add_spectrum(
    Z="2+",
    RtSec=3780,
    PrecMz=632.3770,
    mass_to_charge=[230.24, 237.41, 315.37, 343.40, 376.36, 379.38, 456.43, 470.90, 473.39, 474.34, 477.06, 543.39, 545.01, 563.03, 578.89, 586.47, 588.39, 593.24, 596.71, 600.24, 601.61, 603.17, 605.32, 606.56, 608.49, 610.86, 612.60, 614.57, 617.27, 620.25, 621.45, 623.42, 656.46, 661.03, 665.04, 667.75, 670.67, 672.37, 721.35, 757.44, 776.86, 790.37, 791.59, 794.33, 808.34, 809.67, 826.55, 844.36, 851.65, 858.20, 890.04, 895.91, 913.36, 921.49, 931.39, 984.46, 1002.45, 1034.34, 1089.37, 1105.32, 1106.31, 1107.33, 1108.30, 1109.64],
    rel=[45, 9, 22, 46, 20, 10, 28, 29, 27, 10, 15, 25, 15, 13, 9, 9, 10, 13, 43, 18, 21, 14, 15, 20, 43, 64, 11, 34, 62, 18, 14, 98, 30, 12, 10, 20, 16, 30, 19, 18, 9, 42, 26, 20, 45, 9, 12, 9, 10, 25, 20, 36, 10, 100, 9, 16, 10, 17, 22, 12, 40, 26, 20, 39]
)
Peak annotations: 608.49 is y6, 721.35 is y7 +L, 808.34 is y8 +S, 921.49 is y9 +L, 343.40 is b1 +[TMT6plex]-I, 456.43 is b2 +L, 543.39 is b3 +S, 656.46 is b4 +L, 757.44 is b5 +T, 844.36 is b6 +S, 931.39 is b7 +S, 1002.45 is b8 +A, 826.55 is b6-H2O, 315.37 is a1, 623.42 is precursor-H2O++
Best hit: [TMT6plex]-ILSLTSSASR [high, 99%]
PTMs: a TMT 6/10/11-plex tag on the N-terminus
Formula: C51[13C]4H99N14[15N]O18
Theoretical neutral mass: 1262.7397 Da
Explained intensity: 33%
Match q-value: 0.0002

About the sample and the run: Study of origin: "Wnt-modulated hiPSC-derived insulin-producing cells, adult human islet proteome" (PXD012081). Species of origin: Homo sapiens. Sample conditions: run type: fraction series; material: hiPSC-derived pancreatic endocrine cells and adult pancreatic islets (mixed in TMT pool); extract: basic pH reversed-phase peptide fraction. Proteins were digested with trypsin. Data were collected with CID fragmentation on Orbitrap Fusion. Fragment m/z values are accurate only to about 0.5.